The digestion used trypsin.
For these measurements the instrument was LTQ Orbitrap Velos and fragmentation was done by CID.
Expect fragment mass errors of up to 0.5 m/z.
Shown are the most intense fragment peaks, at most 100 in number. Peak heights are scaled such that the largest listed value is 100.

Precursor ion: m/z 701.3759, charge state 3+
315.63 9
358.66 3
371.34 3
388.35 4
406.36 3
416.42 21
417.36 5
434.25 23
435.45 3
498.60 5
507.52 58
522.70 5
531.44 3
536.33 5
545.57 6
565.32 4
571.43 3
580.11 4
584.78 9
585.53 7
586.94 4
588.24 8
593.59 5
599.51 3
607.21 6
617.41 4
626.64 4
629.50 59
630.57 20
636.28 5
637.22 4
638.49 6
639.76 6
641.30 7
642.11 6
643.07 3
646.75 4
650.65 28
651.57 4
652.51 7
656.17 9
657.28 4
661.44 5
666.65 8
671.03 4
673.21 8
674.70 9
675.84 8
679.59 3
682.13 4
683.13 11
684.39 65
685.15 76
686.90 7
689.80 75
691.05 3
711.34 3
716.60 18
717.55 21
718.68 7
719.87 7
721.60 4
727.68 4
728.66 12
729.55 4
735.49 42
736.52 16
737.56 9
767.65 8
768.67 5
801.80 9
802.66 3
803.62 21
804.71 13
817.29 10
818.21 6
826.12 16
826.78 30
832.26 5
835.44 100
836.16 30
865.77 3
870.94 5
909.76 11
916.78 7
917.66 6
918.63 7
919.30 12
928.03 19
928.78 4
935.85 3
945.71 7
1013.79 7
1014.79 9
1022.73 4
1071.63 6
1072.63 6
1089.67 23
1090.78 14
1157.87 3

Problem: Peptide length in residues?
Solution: Number of residues: 21.

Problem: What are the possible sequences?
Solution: TFGGAPGFPLGSPLSSPVFPR[+14.0157]
Posterior probability: 99%

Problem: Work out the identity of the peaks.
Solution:
416.42  y3-NH3 or b5-H2O
434.25  b5
435.45  b5 M+1
507.52  y9²⁺
531.44  b6
629.50  y5
630.57  y5 M+1
650.65  b14²⁺
684.39  y13²⁺
716.60  y6
717.55  b8-H2O
718.68  b8-H2O M+1
728.66  b16-H2O²⁺
735.49  b8
736.52  b8 M+1
803.62  y7
804.71  y7 M+1
826.12  y16-H2O²⁺
826.78  b18-H2O²⁺ or y16-NH3²⁺
835.44  b18²⁺ or y16²⁺
1013.79  y9
1089.67  b12
1090.78  b12 M+1

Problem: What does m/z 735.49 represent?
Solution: Peak m/z 735.49 -> b8: the first 8 residues (TFGGAPGF), charge 1+.

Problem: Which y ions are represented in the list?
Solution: y5, y6, y7, y9 and y13.